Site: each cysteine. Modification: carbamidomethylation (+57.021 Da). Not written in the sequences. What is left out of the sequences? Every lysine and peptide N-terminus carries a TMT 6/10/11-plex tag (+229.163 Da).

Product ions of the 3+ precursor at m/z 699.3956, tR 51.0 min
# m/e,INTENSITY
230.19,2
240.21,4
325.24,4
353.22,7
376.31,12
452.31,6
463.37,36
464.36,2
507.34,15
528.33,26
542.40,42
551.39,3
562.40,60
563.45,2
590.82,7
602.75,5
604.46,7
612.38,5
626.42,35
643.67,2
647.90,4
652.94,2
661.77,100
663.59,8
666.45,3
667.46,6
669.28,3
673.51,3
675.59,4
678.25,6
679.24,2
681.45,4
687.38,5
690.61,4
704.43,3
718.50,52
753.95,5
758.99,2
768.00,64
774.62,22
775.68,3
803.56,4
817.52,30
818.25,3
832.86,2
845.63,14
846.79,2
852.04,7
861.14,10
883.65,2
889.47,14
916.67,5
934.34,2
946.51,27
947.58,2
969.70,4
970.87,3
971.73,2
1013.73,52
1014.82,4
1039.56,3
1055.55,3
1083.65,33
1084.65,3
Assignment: TTGPSSEGHPAALVVSK (confident, 99%)
Mods: only the fixed ones; Elemental formula: C86[13C]8H156N22[15N]2O29; Calculated monoisotopic mass: 2095.1679 Da; Intensity explained: 81%; Protein's organism: Homo sapiens; Order not shown by the fragments: T1-S5, S6-E7
Peaks accounted for:
376.31,y1
463.37,y2
562.40,y3
774.62,y5
845.63,y6
916.67,y7
1013.73,y8
507.34,y8++
604.46,y10++
673.51,b5
889.47,b7
946.51,b8
1083.65,b9
542.40,b9++
590.82,b10++
626.42,b11++
661.77,b12++
718.50,b13++
768.00,b14++
817.52,b15++
861.14,b16++
464.36,y2 M+1
563.45,y3 M+1
775.68,y5 M+1
846.79,y6 M+1
947.58,b8 M+1
1014.82,y8 M+1
1084.65,b9 M+1

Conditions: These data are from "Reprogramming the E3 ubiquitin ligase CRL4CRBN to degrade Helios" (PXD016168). The origin of the sample is Homo sapiens. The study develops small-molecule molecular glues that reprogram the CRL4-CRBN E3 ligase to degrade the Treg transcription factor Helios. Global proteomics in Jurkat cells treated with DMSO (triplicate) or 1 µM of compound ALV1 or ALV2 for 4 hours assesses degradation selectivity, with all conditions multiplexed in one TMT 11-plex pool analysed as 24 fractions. Sample details: run type: fraction series; strain: Jurkat; material: cells; health: T-cell acute lymphoblastic leukemia cell line; time: 4 hours; tmt channels: vehicle (DMSO) x3, ALV1 1 µM, ALV2 1 µM; fraction: 15. Digestion of the proteins employed trypsin. Precursors were fragmented using CID; instrument: Orbitrap Fusion Lumos. Low-resolution MS/MS; allow 0.5 m/z on fragment masses.